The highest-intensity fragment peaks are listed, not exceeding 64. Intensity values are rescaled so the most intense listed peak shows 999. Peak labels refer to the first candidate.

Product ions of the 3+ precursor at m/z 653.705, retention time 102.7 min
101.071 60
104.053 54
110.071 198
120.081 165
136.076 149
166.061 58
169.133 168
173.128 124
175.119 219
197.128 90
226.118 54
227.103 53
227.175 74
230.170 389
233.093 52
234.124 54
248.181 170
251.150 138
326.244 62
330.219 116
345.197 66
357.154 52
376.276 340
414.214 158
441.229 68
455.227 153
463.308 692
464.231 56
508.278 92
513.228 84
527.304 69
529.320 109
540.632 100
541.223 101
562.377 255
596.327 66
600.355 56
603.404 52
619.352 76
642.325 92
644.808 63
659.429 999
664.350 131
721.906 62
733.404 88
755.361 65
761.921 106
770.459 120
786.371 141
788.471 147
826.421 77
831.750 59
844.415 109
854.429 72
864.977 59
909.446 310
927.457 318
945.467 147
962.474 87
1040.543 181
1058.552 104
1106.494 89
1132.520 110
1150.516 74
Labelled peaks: 376.276 (y1 +K[TMT6plex]); 463.308 (y2 +S); 562.377 (y3 +V); 659.429 (y4 +P); 330.219 (y4(2+)); 788.471 (y5 +E); 251.150 (b2 +IH); 414.214 (b3 +Y); 642.325 (b5 +LD); 844.415 (b7 +TT); 945.467 (b8 +T); 1058.552 (b9 +L); 770.459 (y5-H2O); 600.355 (y9-NH3(2+)); 927.457 (b8-H2O); 464.231 (b8-H2O(2+)); 1040.543 (b9-H2O); 169.133 (int(PV-CO)); 197.128 (int(PV)); 227.103 (int(EP)); 227.175 (int(LI)); 110.071 (immonium H); 136.076 (immonium Y); 230.170 (cleaved tag)
Hits: {"IHYLDTTTLIEPVSK[TMT6plex]": "high"}
Modified residues: a TMT 6/10/11-plex tag on K15; Cleavages seen: 11 of 14; Organism: Felis catus

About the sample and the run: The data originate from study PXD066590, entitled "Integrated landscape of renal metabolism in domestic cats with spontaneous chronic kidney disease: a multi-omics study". The material is from Felis catus. Sample details: material: kidney medulla. The peptides come from proteins digested with trypsin. Instrument used: Orbitrap Fusion Lumos.